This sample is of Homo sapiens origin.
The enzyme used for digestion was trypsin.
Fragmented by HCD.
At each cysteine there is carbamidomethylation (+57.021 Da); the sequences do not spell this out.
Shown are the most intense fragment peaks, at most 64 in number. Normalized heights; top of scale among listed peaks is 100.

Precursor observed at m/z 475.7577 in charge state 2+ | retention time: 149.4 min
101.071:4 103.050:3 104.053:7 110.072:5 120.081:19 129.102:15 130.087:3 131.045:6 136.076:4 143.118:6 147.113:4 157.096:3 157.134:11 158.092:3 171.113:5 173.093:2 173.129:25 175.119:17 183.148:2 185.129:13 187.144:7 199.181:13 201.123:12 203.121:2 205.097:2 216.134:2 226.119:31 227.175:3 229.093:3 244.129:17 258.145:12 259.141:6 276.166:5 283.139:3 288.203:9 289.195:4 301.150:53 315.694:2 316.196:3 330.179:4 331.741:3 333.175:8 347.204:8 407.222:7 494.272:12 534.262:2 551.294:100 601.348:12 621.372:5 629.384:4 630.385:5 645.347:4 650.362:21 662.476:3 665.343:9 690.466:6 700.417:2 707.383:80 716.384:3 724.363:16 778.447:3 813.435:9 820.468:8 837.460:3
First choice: [Carbamyl]-SLGVGFATR
Assignment confidence: near certain, 99%
Modified residues: carbamylation on the N-terminus; Intensity explained: 63%; Source protein: Fatty acid-binding protein, heart (FABP3, P05413); Location: 23-31
Marked peaks:
  551.294 y5
  707.383 y7
  301.150 b3
  226.119 b2-H2O
  650.362 y6
  120.081 immonium F
  244.129 b2
  175.119 y1
  129.102 internal GV-CO
  494.272 y4
  820.468 y8
  347.204 y3
  131.045 b1
  143.118 internal LG-CO
  259.141 y2-NH3
  276.166 y2
  171.113 internal LG
  330.179 y3-NH3
  158.092 y1-NH3
  157.096 internal GV
  283.139 b3-H2O
  103.050 a1
  534.262 y5-NH3
  216.134 a2
  173.093 internal AT
  205.097 internal GF